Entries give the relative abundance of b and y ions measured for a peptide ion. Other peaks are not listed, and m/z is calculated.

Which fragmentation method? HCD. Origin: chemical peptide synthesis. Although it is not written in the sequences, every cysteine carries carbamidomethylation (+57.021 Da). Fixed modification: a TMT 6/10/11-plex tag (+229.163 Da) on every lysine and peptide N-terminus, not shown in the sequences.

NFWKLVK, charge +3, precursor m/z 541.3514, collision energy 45
344.213 [99] b1
376.276 [100] y1
473.347 [11] y4²⁺
475.344 [58] y2
491.282 [67] b2
517.813 [36] b4²⁺
566.386 [13] y5²⁺
574.355 [20] b5²⁺
588.428 [62] y3
623.889 [6] b6²⁺
639.921 [10] y6²⁺
677.361 [41] b3
1034.619 [4] b4
1131.765 [2] y5
1147.703 [2] b5

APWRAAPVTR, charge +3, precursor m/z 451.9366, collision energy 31
175.119 [92] y1
236.648 [35] y4²⁺
272.166 [5] y5²⁺
276.167 [7] y2
301.207 [48] b1
370.724 [60] b4²⁺
375.235 [7] y3
385.735 [6] y7²⁺
406.242 [12] b5²⁺
441.761 [53] b6²⁺
472.288 [100] y4
478.775 [2] y8²⁺
490.287 [19] b7²⁺
527.301 [39] y9²⁺
539.822 [87] b8²⁺
543.325 [37] y5
584.339 [26] b3
590.345 [69] b9²⁺
614.362 [80] y6
882.515 [2] b6
979.568 [2] b7
1078.636 [2] b8

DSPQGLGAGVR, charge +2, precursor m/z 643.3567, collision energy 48
175.119 [100] y1
274.187 [2] y2
315.190 [8] y7²⁺
331.209 [12] y3
345.197 [89] b1
402.246 [6] y4
432.229 [51] b2
459.267 [14] y5
529.282 [3] b3
572.352 [4] y6
657.341 [17] b4
714.362 [37] b5
757.432 [4] y8
827.446 [4] b6
854.484 [6] y9
884.468 [6] b7
941.516 [14] y10

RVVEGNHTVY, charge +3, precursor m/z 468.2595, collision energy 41
182.081 [6] y1
193.639 [4] b1²⁺
281.150 [2] y2
357.229 [6] b4²⁺
385.740 [12] b5²⁺
386.271 [2] b1
442.761 [100] b6²⁺
485.340 [1] b2
511.291 [5] b7²⁺
584.408 [1] b3
713.451 [4] b4
770.472 [8] b5
884.515 [27] b6

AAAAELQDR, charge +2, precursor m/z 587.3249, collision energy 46
175.119 [100] y1
290.146 [9] y2
301.207 [35] b1
372.244 [35] b2
418.204 [7] y3
443.282 [58] b3
514.319 [58] b4
531.289 [25] y4
643.361 [72] b5
660.331 [3] y5
731.368 [6] y6
756.445 [7] b6
802.405 [6] y7
873.442 [9] y8

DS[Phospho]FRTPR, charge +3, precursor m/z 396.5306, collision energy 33
136.589 [4] y2²⁺
175.119 [28] y1
187.113 [5] y3²⁺
265.164 [11] y4²⁺
272.172 [42] y2
338.698 [100] y5²⁺
345.197 [40] b1
373.219 [68] y3
408.186 [3] b4²⁺
512.195 [2] b2

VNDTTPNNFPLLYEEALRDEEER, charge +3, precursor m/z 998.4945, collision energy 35
175.119 [57] y1
304.162 [68] y2
329.239 [33] b1
417.191 [3] y6²⁺
433.204 [19] y3
443.282 [14] b2
473.733 [2] y7²⁺
509.252 [16] y8²⁺
558.308 [86] b3
562.247 [48] y4
573.773 [15] y9²⁺
638.294 [3] y10²⁺
659.356 [29] b4
677.274 [17] y5
719.826 [6] y11²⁺
760.404 [100] b5
776.368 [5] y12²⁺
881.436 [21] y14²⁺
946.459 [2] y7
954.971 [9] y15²⁺
971.500 [19] b7
1011.992 [6] y16²⁺
1017.496 [6] y8
1069.013 [4] y17²⁺
1085.542 [35] b8
1117.540 [42] y18²⁺
1146.539 [8] y9
1159.105 [4] b18²⁺
1168.064 [11] y19²⁺
1216.618 [18] b19²⁺
1218.588 [45] y20²⁺
1232.611 [28] b9
1275.581 [3] y10
1276.101 [7] y21²⁺
1281.140 [4] b20²⁺
1329.664 [3] b10
1333.122 [19] y22²⁺
1345.661 [12] b21²⁺
1410.182 [16] b22²⁺
1438.645 [5] y11
1442.748 [4] b11
1551.729 [2] y12
1555.832 [2] b12
1761.865 [7] y14
1847.938 [2] b14

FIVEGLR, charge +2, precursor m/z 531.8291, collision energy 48
175.119 [100] y1
287.171 [2] y5²⁺
288.203 [5] y2
345.224 [61] y3
377.239 [97] b1
474.267 [8] y4
490.323 [89] b2
573.336 [11] y5
589.391 [38] b3
686.420 [11] y6
718.434 [20] b4
775.455 [16] b5